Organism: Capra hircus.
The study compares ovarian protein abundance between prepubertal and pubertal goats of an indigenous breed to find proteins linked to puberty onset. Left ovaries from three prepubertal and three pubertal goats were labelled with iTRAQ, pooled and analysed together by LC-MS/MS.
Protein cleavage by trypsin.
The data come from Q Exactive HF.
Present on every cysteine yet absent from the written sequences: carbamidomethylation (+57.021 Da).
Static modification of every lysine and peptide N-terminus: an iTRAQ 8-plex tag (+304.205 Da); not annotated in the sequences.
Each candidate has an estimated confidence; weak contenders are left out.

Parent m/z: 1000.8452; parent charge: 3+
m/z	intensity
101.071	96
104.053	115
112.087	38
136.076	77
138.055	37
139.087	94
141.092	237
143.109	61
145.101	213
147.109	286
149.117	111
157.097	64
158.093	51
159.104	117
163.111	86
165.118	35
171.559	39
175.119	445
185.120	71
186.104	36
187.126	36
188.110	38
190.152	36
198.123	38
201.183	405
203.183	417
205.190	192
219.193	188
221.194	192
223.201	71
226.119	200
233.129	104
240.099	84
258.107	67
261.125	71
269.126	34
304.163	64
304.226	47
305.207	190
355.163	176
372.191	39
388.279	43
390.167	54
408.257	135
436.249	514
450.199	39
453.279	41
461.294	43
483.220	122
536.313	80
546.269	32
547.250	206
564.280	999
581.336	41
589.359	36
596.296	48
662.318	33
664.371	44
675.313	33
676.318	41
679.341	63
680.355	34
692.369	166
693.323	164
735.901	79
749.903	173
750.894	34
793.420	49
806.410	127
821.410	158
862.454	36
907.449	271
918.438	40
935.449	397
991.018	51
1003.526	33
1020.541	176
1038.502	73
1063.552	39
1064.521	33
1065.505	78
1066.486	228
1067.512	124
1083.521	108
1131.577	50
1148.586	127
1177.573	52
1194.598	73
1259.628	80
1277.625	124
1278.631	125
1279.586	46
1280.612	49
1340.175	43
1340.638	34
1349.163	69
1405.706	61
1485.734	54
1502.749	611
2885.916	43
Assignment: MQQENMKPQEQLTLEPYER (99%)
Precursor error: -5.6 ppm
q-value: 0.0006
Source protein: Fibrillarin (FBL, A0A452FJT7)
Protein positions: 298-316
Taxon: Capra hircus
Observed mass: 2999.514 Da
Order not shown by the fragments: P16-Y17
Marked peaks: 101.071 is imm(Q), 104.053 is imm(M), 112.087 is imm(R-NH3), 136.076 is imm(Y), 158.093 is y1-NH3, 175.119 is y1, 198.123 is internal PQ-CO, 226.119 is internal PQ, 233.129 is internal PY-CO, 240.099 is internal QE-H2O, 258.107 is internal QE, 261.125 is internal PY, 304.163 is y2, 355.163 is internal PQE, 390.167 is internal EPY, 408.257 is a1, 436.249 is b1, 450.199 is y3-NH3, 483.220 is internal PQEQ, 536.313 is a2, 546.269 is y4-H2O, 547.250 is y4-NH3, 564.280 is y4, 664.371 is a3, 675.313 is y5-H2O, 692.369 is b3, 693.323 is y5, 749.903 is b7(2+), 793.420 is a4, 806.410 is y6, 821.410 is b4, 862.454 is b9(2+), 907.449 is y7, 918.438 is b5-NH3, 935.449 is b5, 991.018 is b11(2+), 1003.526 is y8-NH3, 1020.541 is y8, 1038.502 is a6, 1066.486 is b6, 1131.577 is y9-NH3, 1148.586 is y9, 1259.628 is y10-H2O, 1277.625 is y10, 1278.631 is y10+i, 1340.175 is b17-H2O(2+), 1405.706 is y11, 1485.734 is y12-NH3, 1502.749 is y12